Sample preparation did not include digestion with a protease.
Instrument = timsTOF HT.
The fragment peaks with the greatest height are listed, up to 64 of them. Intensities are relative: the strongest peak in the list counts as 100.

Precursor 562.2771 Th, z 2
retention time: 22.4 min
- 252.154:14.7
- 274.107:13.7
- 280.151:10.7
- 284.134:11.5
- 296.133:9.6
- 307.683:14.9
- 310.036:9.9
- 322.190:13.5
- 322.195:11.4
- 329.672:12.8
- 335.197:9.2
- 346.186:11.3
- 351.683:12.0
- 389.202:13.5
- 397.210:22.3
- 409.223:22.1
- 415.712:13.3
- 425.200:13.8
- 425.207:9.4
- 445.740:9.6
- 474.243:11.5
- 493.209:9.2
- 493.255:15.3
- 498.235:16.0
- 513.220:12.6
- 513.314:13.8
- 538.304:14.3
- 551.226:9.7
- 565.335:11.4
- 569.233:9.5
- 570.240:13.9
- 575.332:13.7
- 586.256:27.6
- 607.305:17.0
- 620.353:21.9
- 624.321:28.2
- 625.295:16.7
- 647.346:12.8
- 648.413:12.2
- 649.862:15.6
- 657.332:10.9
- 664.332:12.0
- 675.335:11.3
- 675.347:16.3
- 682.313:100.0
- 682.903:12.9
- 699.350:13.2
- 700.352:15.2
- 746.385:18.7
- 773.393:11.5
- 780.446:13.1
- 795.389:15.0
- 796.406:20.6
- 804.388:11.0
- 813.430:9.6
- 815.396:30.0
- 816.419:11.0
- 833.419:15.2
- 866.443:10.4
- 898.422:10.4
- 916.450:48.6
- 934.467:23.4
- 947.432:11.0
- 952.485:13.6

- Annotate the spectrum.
  y(6) = 586.256 | y(7) = 699.350 | b(4) = 425.200 | b(6) = 675.347 | b(7) = 746.385 | b(8) = 833.419 | b(9) = 934.467 | y(3)-NH3 = 274.107 | y(6)-NH3 = 569.233 | y(7)-NH3 = 682.313 | y(9)-NH3 = 866.443 | b(6)-H2O = 657.332 | b(9)-H2O = 916.450 | a(4) = 397.210 | int LHA = 322.190 | int LHAS = 409.223

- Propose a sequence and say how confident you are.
    (-17.03)-QEAILHASTNG | almost certain, 99%

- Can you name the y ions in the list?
  y6 and y7.

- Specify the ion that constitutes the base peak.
  The ion y(7)-NH3 accounts for m/z 682.313: the last 7 residues (LHASTNG), charge 1+ after loss of ammonia.

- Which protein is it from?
  Signal peptide peptidase-like 2A (Sppl2a, Q9JJF9), residues 26 to 36.

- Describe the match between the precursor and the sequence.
  Expected m/z 562.2726; deviation +8.1 ppm.